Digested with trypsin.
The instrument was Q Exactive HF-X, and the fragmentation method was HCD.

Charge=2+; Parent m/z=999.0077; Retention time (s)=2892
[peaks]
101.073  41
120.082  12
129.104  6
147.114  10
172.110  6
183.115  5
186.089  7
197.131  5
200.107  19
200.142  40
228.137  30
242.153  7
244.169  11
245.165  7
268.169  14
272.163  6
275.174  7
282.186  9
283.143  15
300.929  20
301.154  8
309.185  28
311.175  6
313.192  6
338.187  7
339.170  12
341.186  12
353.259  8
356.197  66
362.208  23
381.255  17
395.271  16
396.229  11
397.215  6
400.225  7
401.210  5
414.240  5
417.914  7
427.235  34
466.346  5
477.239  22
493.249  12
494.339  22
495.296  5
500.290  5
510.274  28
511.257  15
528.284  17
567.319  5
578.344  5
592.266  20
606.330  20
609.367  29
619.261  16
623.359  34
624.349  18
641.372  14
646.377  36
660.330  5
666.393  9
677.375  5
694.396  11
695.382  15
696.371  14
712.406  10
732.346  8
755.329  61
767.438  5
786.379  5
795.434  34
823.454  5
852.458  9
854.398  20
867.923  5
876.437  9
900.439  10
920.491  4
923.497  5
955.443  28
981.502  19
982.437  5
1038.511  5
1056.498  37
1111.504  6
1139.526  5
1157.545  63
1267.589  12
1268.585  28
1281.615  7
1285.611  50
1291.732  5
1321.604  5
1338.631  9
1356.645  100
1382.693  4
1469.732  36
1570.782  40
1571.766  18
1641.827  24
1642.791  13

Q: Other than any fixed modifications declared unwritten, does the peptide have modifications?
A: The answer is no.

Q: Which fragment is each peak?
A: imm Q (101.07) | y1-H2O (129.10) | y1 (147.11) | int QA-CO (172.11) | int QA (200.11) | a2 (200.14) | b2 (228.14) | int LQ (242.15) | y3 (275.17) | int QAT-H2O (283.14) | int QAT (301.15) | int LQA (313.19) | b3-H2O (338.19) | b3-NH3 (339.17) | b3 (356.20) | y4 (362.21) | int LQAT (414.24) | b4 (427.24) | y5 (477.24) | a5 (500.29) | b5-H2O (510.27) | b5-NH3 (511.26) | b5 (528.28) | y6 (592.27) | b6-H2O (623.36) | b6-NH3 (624.35) | b6 (641.37) | b7-H2O (694.40) | b7-NH3 (695.38) | b7 (712.41) | y7 (755.33) | y8 (854.40) | y17-H2O^2+ (876.44) | b9-H2O (923.50) | y9 (955.44) | y10 (1056.50) | y11-H2O (1139.53) | y11 (1157.55) | y12-H2O (1267.59) | y12-NH3 (1268.59) | y12 (1285.61) | y13-H2O (1338.63) | y13 (1356.65) | y14 (1469.73) | y15 (1570.78) | y16 (1641.83)

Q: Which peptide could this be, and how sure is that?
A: NLQATLAQTTTVYDDSGAK
Confidence: 0.99

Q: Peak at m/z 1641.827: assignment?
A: Ion y16 is the peak at m/z 1641.827: the last 16 residues (ATLAQTTTVYDDSGAK), charge 1+.

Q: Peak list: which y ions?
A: y1, y3, y4, y5, y6, y7, y8, y9, y10, y11, y12, y13, y14, y15 and y16.

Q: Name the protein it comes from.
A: Multimodular transpeptidase-transglycosylase (C122C_1250, A0ABP2B3S5, Leuconostoc gasicomitatum), residues 54 to 72 (not unique: other genes encoding it, 1).